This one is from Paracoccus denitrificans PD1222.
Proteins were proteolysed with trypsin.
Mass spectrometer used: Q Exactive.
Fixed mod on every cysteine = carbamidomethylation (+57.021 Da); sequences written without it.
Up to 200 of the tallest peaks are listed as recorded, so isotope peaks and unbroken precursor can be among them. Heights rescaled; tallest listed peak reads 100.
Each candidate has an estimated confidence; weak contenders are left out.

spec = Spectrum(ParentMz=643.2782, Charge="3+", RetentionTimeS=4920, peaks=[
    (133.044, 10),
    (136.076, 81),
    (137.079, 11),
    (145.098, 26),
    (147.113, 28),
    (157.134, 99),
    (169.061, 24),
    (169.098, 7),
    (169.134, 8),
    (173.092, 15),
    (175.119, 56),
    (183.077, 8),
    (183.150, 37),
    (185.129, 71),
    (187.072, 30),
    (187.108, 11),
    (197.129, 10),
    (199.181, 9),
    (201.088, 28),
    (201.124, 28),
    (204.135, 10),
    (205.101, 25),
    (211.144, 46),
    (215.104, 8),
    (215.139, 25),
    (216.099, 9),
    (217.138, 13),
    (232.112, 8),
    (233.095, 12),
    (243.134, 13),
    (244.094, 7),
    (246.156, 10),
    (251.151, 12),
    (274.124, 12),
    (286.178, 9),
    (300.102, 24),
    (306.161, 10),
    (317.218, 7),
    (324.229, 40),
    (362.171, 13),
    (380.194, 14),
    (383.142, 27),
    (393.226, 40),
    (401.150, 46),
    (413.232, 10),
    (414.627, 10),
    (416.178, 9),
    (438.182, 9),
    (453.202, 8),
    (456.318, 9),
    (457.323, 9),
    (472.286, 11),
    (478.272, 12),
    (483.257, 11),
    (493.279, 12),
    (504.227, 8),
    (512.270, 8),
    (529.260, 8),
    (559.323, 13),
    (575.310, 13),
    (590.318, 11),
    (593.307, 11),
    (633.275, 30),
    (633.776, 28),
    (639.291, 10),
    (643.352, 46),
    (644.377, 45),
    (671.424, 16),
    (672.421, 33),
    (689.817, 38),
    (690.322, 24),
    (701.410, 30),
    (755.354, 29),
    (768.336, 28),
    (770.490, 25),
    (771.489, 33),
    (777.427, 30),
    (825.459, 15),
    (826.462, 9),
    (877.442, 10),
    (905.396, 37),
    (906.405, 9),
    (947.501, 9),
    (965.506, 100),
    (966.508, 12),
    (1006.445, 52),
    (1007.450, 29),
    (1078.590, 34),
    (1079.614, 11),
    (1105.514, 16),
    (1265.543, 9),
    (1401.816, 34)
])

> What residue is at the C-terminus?
Arginine, symbol R.

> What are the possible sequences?
EGMTMLCVTHEMDFAR
How sure: 99%

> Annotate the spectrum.
175.12 = y1; 1006.45 = y8; 401.15 = b4-H2O; 393.23 = y3; 689.82 = y11(2+); 905.40 = y7; 187.07 = b2; 633.28 = y10(2+); 1007.45 = y8 13C; 768.34 = y6; 633.78 = y10(2+) 13C; 300.10 = b3-H2O; 690.32 = y11(2+) 13C; 169.06 = b2-H2O; 1105.51 = y9; 133.04 = imm. C(cam); 639.29 = y5; 246.16 = y2; 906.41 = y7 13C; 1265.54 = y10; 453.20 = y7(2+)

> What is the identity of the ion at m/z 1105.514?
m/z 1105.514 is due to y9, that is, the last 9 residues (VTHEMDFAR), charge 1+.

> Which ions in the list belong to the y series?
y1, y2, y3, y5, y6, y7, y8, y9, y10 and y11.

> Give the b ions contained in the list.
b2.

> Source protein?
L-glutamate ABC transporter ATP-binding protein (Pden_5082, A1BC98), residues 189 to 204.